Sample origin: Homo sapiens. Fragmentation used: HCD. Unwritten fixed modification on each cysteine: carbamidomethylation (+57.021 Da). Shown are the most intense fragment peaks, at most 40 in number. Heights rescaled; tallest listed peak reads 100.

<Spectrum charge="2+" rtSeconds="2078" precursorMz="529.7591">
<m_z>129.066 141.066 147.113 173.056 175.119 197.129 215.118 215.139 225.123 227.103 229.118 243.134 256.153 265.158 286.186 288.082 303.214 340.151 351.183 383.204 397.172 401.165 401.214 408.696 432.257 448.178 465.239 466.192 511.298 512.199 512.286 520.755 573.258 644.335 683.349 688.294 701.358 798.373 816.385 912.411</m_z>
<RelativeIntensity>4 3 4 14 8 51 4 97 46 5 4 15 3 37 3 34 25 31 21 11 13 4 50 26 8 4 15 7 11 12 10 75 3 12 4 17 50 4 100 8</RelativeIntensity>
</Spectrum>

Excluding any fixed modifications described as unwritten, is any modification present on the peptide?
The answer is no.

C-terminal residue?
It is lysine (K).

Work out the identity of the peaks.
- 816.385: y(7)
- 215.139: a(2)
- 520.755: prec-H2O^2
- 701.358: y(6)
- 225.123: b(2)-H2O
- 265.158: y(4)^2
- 288.082: internal-DGD
- 340.151: b(3)-H2O
- 408.696: y(7)^2
- 303.214: y(2)
- 351.183: y(6)^2
- 243.134: b(2)
- 465.239: y(8)^2
- 173.056: internal-DG
- 397.172: b(4)-H2O
- 644.335: y(5)
- 512.199: b(5)-H2O
- 511.298: y(4)-H2O
- 383.204: internal-PER
- 512.286: y(4)-NH3
- 432.257: y(3)
- 912.411: b(8)
- 227.103: internal-PE
- 147.113: y(1)
- 229.118: internal-LD
- 683.349: y(6)-H2O
- 401.165: internal-LDGD
- 798.373: y(7)-H2O
- 286.186: y(2)-NH3
- 256.153: y(4)-H2O^2

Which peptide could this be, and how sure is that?
ELDGDPERK
Conf.: firm, 99%

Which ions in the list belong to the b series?
b2 and b8.

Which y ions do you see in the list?
y1, y2, y3, y4, y5, y6, y7 and y8.

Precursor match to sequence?
A theoretical m/z of 529.7593 puts the error at -0.3 ppm.